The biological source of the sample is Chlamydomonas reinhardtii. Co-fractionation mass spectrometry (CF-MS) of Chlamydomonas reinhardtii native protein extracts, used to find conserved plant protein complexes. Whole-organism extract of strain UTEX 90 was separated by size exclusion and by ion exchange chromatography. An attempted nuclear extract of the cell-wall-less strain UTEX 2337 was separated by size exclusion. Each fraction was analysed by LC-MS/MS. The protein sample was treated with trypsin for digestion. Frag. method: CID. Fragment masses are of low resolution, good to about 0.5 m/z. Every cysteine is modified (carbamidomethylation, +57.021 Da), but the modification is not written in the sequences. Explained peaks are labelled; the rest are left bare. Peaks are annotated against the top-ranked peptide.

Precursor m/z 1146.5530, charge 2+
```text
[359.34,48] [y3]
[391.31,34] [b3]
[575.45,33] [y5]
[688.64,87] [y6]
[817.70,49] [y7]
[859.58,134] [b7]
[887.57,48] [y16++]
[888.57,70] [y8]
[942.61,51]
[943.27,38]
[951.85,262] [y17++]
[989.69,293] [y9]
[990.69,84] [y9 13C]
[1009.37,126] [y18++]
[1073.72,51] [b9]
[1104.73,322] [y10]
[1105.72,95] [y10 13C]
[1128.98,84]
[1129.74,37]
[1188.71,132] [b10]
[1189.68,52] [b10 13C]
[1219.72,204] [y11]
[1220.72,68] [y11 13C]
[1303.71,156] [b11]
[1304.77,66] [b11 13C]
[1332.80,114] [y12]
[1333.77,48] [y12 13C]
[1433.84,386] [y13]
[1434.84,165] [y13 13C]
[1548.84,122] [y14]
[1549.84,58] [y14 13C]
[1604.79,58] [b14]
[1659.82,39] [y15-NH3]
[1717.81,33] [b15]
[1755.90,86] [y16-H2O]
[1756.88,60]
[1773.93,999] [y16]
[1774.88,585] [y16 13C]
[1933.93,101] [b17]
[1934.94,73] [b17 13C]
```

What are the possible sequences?
FQDKPQDTIDDTAELTDALR (0.99)

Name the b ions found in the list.
b3, b7, b9, b10, b11, b14, b15 and b17.

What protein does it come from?
Mg-protoporphyrin IX chelatase (CHLRE_05g242000v5, A8I531), residues 305 to 324.